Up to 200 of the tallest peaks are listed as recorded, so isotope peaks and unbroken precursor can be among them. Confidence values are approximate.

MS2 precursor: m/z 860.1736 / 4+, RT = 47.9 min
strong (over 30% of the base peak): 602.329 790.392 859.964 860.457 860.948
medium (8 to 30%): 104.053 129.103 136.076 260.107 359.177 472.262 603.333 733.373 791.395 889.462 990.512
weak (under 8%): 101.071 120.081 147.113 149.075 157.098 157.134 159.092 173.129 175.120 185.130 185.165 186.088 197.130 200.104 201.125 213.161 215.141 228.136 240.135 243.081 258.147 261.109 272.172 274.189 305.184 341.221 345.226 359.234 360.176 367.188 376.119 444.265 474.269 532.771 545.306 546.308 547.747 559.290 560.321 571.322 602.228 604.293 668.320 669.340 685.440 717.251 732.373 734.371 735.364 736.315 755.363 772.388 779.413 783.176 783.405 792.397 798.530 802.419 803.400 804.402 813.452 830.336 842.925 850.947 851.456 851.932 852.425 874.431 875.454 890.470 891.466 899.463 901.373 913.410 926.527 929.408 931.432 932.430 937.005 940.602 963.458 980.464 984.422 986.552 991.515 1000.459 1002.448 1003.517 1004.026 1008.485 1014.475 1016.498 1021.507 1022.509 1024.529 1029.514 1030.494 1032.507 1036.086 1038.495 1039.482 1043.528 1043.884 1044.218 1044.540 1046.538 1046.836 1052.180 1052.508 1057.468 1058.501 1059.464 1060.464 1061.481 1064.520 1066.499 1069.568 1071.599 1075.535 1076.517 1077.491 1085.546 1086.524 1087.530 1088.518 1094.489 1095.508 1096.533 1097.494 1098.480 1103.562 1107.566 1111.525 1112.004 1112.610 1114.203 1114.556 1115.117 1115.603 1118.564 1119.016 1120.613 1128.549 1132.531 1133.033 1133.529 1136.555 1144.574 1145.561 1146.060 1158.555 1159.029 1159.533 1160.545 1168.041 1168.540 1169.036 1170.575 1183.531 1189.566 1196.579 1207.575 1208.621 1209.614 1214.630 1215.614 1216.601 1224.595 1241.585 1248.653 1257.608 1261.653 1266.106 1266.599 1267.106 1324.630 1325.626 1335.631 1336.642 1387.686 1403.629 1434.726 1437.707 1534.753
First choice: MQVISEDQYLQVIDHYGEDALTVGMGAEAVR
ID confidence: 99%
Runners-up: nothing close
PTMs: none; Chemical formula: C148H233N39O51S2; Calculated monoisotopic mass: 3436.6279 Da; Error: +10.9 ppm; Share of listed intensity explained: 48%; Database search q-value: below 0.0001; From protein: DNA-directed RNA polymerase subunit beta' (rpoC, Q727C6); Protein positions: 162-192; Observed mass: 3436.665 Da; Stretches of unproven order: M1-Q2, E6-Q8, V12-A20
Interpreted peaks: 175.12 y1; 274.19 y2; 345.23 y3; 474.27 y4; 545.31 y5; 602.33 y6; 733.37 y7; 367.19 y7^2+; 790.39 y8; 889.46 y9; 990.51 y10; 260.11 b2; 359.18 b3; 472.26 b4; 559.29 b5; 931.43 b8; 1094.49 b9; 1207.58 b10; 1335.63 b11; 1168.04 b20^2+; 1324.63 b23^2+; 772.39 y8-18; 243.08 b2-17; 913.41 b8-18; 1189.57 b10-18; 1066.50 b18-17^2+; 1159.03 b20-18^2+; 1159.53 b20-17^2+; 1266.11 b22-18^2+; 444.27 a4; 129.10 internal-VG-28; 157.10 internal-VG; 157.13 internal-AL-28; 173.13 internal-IS-28; 185.13 internal-AL; 185.17 internal-VI-28; 197.13 internal-LT-18; 201.13 internal-IS; 213.16 internal-VI; 215.14 internal-LT; 228.14 internal-QV; 240.14 internal-TVG-18; 258.15 internal-TVG; 341.22 internal-QVI; 101.07 Imm-Q; 104.05 Imm-M; 136.08 Imm-Y; 261.11 b2 M+1; 360.18 b3 M+1; 546.31 y5 M+1; 603.33 y6 M+1; 734.37 y7 M+1; 791.40 y8 M+1; 792.40 y8 M+2; 890.47 y9 M+1; 891.47 y9 M+2; 932.43 b8 M+1; 991.52 y10 M+1; 1168.54 b20^2+ M+1; 1169.04 b20^2+ M+2; 1266.60 b22-18^2+ M+1; 1267.11 b22-18^2+ M+2; 1336.64 b11 M+1

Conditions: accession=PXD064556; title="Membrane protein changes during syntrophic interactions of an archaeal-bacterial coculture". Organisms in this study: Nitratidesulfovibrio vulgaris str. Hildenborough and Methanococcus maripaludis S2. Proteins were subjected to digestion with trypsin. Tandem mass spectra were obtained on Orbitrap Exploris 480 by means of HCD fragmentation.